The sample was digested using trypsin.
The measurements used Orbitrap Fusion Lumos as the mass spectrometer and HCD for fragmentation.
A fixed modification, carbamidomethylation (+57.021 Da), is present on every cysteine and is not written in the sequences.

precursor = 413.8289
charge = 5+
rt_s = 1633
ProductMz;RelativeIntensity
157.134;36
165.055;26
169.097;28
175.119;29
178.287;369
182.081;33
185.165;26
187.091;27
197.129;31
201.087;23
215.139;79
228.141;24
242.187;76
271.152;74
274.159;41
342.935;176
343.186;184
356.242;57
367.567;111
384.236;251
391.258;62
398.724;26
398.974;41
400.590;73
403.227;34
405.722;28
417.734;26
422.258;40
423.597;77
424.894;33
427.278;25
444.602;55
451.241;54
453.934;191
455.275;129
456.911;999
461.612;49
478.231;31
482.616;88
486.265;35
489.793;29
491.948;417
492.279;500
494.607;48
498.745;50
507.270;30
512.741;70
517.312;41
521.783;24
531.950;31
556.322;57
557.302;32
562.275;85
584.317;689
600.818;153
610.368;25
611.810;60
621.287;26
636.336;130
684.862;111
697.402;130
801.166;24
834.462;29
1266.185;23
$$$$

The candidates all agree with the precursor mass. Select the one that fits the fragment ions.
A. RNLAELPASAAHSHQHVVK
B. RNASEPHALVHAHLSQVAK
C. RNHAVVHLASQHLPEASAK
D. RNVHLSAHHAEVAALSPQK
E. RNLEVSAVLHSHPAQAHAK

A, i.e. RNLAELPASAAHSHQHVVK.

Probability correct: 99%
Assignments:
mz,ion
169.097,int PA
201.087,int AE
228.141,b4 2+
271.152,b2
356.242,a3
384.236,b3
417.734,y7 2+
427.278,a4
455.275,b4
456.911,y13 3+
486.265,y8 2+
494.607,y14 3+
521.783,y9 2+
556.322,a5
557.302,y10 2+
584.317,b5
600.818,y11 2+
610.368,y5
636.336,y12 2+
684.862,y13 2+
697.402,b6
834.462,y7